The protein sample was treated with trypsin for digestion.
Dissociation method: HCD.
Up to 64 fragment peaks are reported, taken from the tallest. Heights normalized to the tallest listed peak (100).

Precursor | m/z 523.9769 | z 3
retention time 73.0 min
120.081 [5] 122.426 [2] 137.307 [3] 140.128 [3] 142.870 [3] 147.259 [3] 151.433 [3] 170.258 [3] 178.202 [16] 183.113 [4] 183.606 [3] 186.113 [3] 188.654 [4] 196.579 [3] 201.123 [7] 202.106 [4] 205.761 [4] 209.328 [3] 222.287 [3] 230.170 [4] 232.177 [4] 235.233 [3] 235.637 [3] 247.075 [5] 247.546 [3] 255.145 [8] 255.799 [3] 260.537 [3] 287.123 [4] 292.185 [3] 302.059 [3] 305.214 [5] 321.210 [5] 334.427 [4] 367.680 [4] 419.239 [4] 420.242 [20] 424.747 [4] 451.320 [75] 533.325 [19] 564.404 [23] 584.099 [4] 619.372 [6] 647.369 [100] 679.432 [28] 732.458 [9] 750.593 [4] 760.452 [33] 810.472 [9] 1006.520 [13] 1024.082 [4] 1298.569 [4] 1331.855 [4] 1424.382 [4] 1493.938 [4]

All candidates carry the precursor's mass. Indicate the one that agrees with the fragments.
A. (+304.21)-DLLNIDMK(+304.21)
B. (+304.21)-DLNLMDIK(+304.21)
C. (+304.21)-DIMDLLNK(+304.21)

Candidate B: (+304.21)-DLNLMDIK(+304.21).

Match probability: 0.99
Ion assignments:
internal MD	247.08
tag ion	305.21
b(1)+	420.24
y(1)+	451.32
b(2)+	533.33
y(2)+	564.40
a(3)+	619.37
b(3)+	647.37
y(3)+	679.43
a(4)+	732.46
b(4)+	760.45
y(4)+	810.47
b(6)+	1006.52